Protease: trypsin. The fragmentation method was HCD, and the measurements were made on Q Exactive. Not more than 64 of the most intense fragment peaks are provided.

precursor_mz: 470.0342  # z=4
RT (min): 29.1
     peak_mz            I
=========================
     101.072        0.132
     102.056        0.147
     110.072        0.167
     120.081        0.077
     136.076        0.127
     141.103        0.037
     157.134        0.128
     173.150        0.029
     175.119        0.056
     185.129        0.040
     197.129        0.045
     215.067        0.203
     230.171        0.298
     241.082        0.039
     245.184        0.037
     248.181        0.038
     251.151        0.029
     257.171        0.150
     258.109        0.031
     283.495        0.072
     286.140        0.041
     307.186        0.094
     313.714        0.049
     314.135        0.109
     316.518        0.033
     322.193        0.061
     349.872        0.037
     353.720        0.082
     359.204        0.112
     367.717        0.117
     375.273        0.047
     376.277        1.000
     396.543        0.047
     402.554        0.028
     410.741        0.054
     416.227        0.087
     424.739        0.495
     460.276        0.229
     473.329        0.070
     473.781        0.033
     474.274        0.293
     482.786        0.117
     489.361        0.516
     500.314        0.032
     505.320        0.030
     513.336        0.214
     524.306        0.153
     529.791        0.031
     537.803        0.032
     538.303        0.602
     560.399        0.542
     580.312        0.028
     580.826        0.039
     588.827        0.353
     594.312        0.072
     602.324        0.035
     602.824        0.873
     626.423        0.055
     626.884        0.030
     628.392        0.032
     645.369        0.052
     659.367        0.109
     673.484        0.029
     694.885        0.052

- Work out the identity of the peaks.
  {"376.277": "y1 +K[TMT6plex]", "489.361": "y2 +L", "245.184": "y2²⁺", "560.399": "y3 +A", "673.484": "y4 +I", "500.314": "b2 +[TMT6plex]-RN", "367.717": "b4²⁺ +PH", "424.739": "b5²⁺ +N", "283.495": "b5³⁺", "474.274": "b6²⁺ +V", "316.518": "b6³⁺", "538.303": "b7²⁺ +Q", "359.204": "b7³⁺", "602.824": "b8²⁺ +E", "659.367": "b9²⁺ +I", "694.885": "b10²⁺ +A", "416.227": "b5-NH3²⁺", "529.791": "b7-NH3²⁺", "594.312": "b8-NH3²⁺", "157.134": "internal IA-CO", "185.129": "internal IA", "258.109": "internal QE", "101.072": "immonium Q", "102.056": "immonium E", "110.072": "immonium H", "230.171": "intact tag"}

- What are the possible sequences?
  [TMT6plex]-RNPHNVQEIALK[TMT6plex], secure